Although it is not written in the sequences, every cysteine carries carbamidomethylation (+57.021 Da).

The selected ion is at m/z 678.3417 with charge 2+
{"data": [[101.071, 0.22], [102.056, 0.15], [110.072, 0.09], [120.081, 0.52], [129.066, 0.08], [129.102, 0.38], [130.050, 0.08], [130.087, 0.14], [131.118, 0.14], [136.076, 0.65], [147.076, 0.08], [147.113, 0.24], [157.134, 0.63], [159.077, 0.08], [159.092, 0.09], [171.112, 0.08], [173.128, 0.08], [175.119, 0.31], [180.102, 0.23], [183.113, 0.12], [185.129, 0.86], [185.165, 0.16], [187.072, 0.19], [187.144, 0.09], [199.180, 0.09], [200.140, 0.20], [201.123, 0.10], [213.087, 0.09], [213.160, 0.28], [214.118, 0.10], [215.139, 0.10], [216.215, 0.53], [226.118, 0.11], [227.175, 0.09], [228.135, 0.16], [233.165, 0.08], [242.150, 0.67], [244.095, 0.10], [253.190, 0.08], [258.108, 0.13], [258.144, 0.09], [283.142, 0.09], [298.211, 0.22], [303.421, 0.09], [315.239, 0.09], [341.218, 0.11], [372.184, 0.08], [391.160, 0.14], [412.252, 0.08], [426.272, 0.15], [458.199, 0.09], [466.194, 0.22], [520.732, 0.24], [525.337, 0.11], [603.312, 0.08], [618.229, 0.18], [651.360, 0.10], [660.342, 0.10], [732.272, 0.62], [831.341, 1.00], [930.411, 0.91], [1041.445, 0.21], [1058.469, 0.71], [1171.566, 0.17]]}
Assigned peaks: y1 at 175.12 | y4 at 458.20 | y5 at 618.23 | y6 at 732.27 | y7 at 831.34 | y8 at 930.41 | y9 at 1058.47 | b2 at 185.13 | b3 at 298.21 | b4 at 426.27 | b5 at 525.34 | y9-NH3 at 1041.45 | y9-H2O++ at 520.73 | a2 at 157.13 | internal GE-CO at 159.08 | internal GE at 187.07 | internal LI-CO at 199.18 | internal QV-CO at 200.14 | internal VN at 214.12 | internal LI at 227.18 | internal QV at 228.14 | internal IQ at 242.15 | internal IQV at 341.22 | immonium Q at 101.07 | immonium E at 102.06
Proposed peptide: ALIQVVNCN(-nh3)GER, probability 0.70
Neutral mass: 1354.669 Da

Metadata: Proteolysis was carried out with trypsin. Fragmentation was carried out by HCD.